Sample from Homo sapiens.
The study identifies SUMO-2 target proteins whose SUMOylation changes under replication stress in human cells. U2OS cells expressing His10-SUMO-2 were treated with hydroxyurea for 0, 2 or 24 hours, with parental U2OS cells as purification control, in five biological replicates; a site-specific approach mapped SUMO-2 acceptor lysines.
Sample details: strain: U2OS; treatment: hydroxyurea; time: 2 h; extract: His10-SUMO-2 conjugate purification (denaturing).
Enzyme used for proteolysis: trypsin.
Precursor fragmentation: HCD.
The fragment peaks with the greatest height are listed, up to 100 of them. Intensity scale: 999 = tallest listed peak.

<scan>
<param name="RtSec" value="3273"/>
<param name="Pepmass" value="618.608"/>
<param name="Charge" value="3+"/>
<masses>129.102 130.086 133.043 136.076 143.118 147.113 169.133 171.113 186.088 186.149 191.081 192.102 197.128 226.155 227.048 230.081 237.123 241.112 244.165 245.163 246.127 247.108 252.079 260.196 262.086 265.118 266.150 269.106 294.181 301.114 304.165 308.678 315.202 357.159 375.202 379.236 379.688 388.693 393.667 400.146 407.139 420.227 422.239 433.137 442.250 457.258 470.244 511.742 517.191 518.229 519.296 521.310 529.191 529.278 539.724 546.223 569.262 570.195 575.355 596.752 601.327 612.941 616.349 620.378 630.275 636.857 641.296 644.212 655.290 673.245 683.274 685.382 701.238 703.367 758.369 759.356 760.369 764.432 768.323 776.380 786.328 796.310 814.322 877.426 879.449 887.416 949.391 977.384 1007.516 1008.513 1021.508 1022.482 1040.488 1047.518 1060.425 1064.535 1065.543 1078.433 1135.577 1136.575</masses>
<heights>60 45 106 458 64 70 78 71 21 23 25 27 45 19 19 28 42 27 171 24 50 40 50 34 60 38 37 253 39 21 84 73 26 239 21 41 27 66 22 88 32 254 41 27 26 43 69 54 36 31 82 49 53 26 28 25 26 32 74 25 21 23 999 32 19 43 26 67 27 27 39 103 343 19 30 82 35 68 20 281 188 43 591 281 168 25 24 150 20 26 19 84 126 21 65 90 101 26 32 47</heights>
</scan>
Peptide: MHMEDGIYTC(cam)PVC(cam)IK, confident, 99%
Modifications: carbamidomethylation on C10 and carbamidomethylation on C13; Calculated mass: 1852.7980 Da; Matched intensity: 72%; Residues the ladder does not order: M1-H2
Peaks accounted for: 129.102 = y1-H2O, 130.086 = y1-NH3, 133.043 = immonium C(cam), 136.076 = immonium Y, 143.118 = GI-CO internal, 147.113 = y1, 169.133 = PV-CO internal, 171.113 = GI internal, 197.128 = PV internal, 237.123 = YT-CO internal, 241.112 = a2, 247.108 = YT-H2O internal, 260.196 = y2, 262.086 = TC(cam) internal, 265.118 = YT internal, 269.106 = b2, 308.678 = y5++, 357.159 = C(cam)PV internal, 388.693 = y6++, 400.146 = b3, 420.227 = y3, 433.137 = MEDG internal, 470.244 = PVC(cam)I internal, 511.742 = y8-H2O++, 517.191 = C(cam)PVC(cam) internal, 519.296 = y4, 529.191 = b4, 539.724 = b9++, 616.349 = y5, 644.212 = b5, 673.245 = a6, 701.238 = b6, 759.356 = y6-NH3, 776.380 = y6, 786.328 = a7, 796.310 = b7-H2O, 814.322 = b7, 877.426 = y7, 949.391 = a8, 977.384 = b8, 1022.482 = y8-H2O, 1040.488 = y8, 1060.425 = b9-H2O, 1078.433 = b9